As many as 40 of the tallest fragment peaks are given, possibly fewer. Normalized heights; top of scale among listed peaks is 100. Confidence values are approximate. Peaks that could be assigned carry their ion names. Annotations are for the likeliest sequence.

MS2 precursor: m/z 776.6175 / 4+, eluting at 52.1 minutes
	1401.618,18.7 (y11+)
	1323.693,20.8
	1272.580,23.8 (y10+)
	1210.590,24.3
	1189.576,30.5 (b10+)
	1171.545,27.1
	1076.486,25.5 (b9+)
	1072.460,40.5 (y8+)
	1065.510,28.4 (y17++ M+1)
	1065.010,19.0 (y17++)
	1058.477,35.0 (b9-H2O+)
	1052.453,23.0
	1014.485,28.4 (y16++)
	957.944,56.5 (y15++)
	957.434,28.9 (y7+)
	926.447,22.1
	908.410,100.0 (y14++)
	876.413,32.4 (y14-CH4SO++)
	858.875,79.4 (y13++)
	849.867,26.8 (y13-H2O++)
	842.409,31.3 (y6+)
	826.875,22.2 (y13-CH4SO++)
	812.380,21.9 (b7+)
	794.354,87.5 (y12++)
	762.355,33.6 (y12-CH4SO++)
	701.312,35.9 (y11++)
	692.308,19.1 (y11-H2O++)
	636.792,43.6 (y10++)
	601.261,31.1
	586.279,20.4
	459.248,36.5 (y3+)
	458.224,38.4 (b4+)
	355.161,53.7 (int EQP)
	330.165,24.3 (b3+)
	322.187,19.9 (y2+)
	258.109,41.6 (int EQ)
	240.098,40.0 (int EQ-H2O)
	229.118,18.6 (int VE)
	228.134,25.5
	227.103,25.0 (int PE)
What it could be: {"SIEQPEQYTLVVEWETVDDHM[Oxidation]VHFR": 0.99}
Mods: oxidation on M21 | Elemental formula: C138H203N35O45S | Precursor mass error: +0.5 ppm | Cleavages seen: 16 of 24 | Source protein: Antibiotic biosynthesis monooxygenase (H16_B1121, Q0K262) | Location: 43-67 | Organism: Cupriavidus necator | Neutral mass: 3102.441 Da | Order taken from the database: S1-E3, P5-Q7, T16-V17, H20-V22, F24-R25

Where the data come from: The sample is from Cupriavidus necator H16. Proteins were cut into peptides with trypsin. Measured on Q Exactive HF (HCD).